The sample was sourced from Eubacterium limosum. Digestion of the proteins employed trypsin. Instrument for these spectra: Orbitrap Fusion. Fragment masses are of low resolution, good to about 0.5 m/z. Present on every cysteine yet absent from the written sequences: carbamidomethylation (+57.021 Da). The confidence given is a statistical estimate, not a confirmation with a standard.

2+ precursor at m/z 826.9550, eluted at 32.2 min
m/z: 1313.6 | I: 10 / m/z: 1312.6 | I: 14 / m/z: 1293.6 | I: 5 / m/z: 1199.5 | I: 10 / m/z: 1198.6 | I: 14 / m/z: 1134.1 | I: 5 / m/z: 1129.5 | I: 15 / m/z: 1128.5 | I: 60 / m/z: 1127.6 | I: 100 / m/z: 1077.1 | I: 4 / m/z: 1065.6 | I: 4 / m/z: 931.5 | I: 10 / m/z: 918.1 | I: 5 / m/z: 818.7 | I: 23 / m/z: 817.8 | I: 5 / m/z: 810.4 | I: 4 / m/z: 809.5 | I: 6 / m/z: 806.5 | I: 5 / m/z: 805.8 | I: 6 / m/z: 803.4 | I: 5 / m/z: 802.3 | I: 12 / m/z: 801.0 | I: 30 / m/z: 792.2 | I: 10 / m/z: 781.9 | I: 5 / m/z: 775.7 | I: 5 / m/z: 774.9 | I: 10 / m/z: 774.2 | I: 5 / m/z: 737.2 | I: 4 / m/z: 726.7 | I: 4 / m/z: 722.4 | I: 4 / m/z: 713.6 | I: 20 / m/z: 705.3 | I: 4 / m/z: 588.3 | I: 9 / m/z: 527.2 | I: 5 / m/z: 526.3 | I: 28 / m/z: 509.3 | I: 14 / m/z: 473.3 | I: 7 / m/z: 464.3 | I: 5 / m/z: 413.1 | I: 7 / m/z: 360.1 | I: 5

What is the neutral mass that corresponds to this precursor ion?
Subtract 1.00728 from the m/z and multiply the result by 2: 1651.895 Da.

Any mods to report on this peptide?
No, there is none to report.

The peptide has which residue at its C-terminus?
It is arginine (R).

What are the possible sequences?
LNINAPVETLDLNAR (very high)

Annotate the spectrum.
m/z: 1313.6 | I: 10 y12+i / m/z: 1312.6 | I: 14 y12 / m/z: 1293.6 | I: 5 b12 / m/z: 1199.5 | I: 10 y11+i / m/z: 1198.6 | I: 14 y11 / m/z: 1134.1 | I: 5 ? / m/z: 1129.5 | I: 15 ? / m/z: 1128.5 | I: 60 y10+i / m/z: 1127.6 | I: 100 y10 / m/z: 1077.1 | I: 4 ? / m/z: 1065.6 | I: 4 b10 / m/z: 931.5 | I: 10 y8 / m/z: 918.1 | I: 5 ? / m/z: 818.7 | I: 23 ? / m/z: 817.8 | I: 5 ? / m/z: 810.4 | I: 4 ? / m/z: 809.5 | I: 6 ? / m/z: 806.5 | I: 5 ? / m/z: 805.8 | I: 6 ? / m/z: 803.4 | I: 5 y7+i / m/z: 802.3 | I: 12 y7 / m/z: 801.0 | I: 30 ? / m/z: 792.2 | I: 10 ? / m/z: 781.9 | I: 5 ? / m/z: 775.7 | I: 5 ? / m/z: 774.9 | I: 10 ? / m/z: 774.2 | I: 5 ? / m/z: 737.2 | I: 4 ? / m/z: 726.7 | I: 4 ? / m/z: 722.4 | I: 4 b7 / m/z: 713.6 | I: 20 y13²⁺ / m/z: 705.3 | I: 4 b7-NH3 / m/z: 588.3 | I: 9 y5 / m/z: 527.2 | I: 5 b5+i / m/z: 526.3 | I: 28 b5 / m/z: 509.3 | I: 14 b5-NH3 / m/z: 473.3 | I: 7 y4 / m/z: 464.3 | I: 5 ? / m/z: 413.1 | I: 7 ? / m/z: 360.1 | I: 5 y3